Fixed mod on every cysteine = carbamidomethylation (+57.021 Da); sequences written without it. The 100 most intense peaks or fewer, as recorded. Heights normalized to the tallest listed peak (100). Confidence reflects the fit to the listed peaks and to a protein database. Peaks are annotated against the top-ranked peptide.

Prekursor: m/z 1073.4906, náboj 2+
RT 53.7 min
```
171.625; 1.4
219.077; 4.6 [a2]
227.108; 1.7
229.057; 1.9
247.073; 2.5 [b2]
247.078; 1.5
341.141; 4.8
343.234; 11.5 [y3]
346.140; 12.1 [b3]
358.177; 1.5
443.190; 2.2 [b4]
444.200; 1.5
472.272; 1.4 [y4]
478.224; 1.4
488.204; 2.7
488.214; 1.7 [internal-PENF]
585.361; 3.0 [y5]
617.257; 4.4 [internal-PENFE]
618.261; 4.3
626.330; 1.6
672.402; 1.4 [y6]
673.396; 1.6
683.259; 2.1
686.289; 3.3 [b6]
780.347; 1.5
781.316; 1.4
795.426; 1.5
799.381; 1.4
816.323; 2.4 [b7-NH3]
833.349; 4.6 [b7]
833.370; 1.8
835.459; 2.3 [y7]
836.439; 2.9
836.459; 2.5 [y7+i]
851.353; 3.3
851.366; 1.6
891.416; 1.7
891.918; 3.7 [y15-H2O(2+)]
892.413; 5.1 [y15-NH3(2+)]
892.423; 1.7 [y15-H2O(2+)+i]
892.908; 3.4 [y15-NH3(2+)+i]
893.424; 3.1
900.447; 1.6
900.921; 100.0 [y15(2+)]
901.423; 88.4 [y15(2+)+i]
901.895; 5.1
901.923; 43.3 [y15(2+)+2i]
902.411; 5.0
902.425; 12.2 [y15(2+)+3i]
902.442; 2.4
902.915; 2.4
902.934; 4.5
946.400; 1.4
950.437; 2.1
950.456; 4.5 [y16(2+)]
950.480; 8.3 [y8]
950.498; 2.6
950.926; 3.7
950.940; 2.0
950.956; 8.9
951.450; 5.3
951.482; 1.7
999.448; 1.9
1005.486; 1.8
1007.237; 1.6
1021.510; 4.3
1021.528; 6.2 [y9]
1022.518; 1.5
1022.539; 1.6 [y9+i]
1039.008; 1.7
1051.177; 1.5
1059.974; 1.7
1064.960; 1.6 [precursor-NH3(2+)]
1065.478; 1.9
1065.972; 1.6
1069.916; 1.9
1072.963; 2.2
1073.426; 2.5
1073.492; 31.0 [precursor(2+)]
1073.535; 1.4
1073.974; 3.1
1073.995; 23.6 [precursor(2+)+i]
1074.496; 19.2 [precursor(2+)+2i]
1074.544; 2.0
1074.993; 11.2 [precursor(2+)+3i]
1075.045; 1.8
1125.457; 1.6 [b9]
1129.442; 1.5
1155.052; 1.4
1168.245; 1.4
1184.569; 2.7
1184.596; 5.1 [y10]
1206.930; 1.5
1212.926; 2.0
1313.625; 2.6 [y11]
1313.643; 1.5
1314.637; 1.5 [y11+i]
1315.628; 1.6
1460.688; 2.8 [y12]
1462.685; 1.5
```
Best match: DMVPENFEYADYSLEPVK (confidence 0.99)
Mods: none; Calculated monoisotopic mass: 2144.9612 Da; Share of listed intensity explained: 75%; Bond coverage: 13 of 17; Taxon: Candidatus Lokiarchaeum; Measured neutral mass: 2144.967 Da; Order not shown by the fragments: D1-M2, E5-N6, P16-K18

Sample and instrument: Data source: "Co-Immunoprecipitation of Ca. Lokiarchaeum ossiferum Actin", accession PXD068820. This sample is of Candidatus Lokiarchaeum ossiferum origin. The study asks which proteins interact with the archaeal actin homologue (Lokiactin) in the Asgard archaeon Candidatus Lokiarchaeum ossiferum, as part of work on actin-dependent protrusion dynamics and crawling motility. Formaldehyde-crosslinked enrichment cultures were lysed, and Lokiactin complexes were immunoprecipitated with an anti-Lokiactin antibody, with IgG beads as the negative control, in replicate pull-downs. Conditions of this sample: material: formaldehyde-crosslinked cell lysate; treatment: anti-Lokiactin antibody pull-down; extract: immunoprecipitation, on-bead digest. Digestion of the proteins employed trypsin. For these measurements the instrument was timsTOF HT.